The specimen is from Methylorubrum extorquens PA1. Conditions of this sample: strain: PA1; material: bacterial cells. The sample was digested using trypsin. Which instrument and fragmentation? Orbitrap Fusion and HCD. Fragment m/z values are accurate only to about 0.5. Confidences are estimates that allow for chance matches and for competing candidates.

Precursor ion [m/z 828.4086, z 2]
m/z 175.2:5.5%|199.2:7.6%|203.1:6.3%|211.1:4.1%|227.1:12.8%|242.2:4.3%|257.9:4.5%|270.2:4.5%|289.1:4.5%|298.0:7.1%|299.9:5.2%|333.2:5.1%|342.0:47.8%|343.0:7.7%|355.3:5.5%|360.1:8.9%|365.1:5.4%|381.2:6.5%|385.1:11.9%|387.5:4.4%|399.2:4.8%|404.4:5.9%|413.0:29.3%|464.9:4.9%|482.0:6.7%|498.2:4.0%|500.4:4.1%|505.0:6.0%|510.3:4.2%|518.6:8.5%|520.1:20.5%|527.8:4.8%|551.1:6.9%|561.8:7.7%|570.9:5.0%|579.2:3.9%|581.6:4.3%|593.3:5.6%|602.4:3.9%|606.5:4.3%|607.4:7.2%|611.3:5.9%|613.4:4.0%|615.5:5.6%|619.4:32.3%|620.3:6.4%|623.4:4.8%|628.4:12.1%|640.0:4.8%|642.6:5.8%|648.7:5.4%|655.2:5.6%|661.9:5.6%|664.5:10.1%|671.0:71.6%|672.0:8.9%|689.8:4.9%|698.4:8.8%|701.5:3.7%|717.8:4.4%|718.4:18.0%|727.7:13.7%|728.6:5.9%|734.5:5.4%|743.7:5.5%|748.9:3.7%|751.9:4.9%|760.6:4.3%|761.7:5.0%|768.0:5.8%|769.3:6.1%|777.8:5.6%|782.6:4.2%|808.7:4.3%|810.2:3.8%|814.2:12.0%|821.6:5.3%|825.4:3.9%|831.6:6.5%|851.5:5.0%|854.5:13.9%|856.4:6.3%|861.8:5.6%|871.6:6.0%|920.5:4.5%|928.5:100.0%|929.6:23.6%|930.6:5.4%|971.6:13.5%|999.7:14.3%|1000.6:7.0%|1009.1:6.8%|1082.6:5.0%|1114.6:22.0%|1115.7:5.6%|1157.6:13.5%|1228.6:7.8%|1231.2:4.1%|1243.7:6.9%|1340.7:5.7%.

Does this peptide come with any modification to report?
Yes. Mods: carbamidomethylation on C12.

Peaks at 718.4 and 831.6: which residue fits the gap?
The observed gap, 113.2, agrees with the residue mass of leucine or isoleucine (L/I), 113.1.

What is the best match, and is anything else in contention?
SDLPEDAPLVVC(cam)GAGR
Chance of being right: 99%

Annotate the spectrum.
928.5 y9, 671.0 y13++, 619.4 y6, 413.0 b4, 929.6 y9 iso1, 1114.6 y11, 520.1 y5, 718.4 y7, 999.7 y10, 727.7 y14++, 385.1 a4, 360.1 y4, 1000.6 y10 iso1, 1243.7 y12, 831.6 y8, 620.3 y6 iso1, 203.1 b2, 1340.7 y13, 1115.7 y11 iso1, 920.5 b9-H2O, 825.4 b8, 602.4 y6-NH3, 701.5 y7-NH3

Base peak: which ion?
The peak at m/z 928.5 is y9: the last 9 residues (PLVVCGAGR), charge 1+.

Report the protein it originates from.
H4MPT-linked C1 transfer pathway protein (KEC54_10390, A0AAX3WLZ0), residues 283 to 298 (shared; other genes: 2).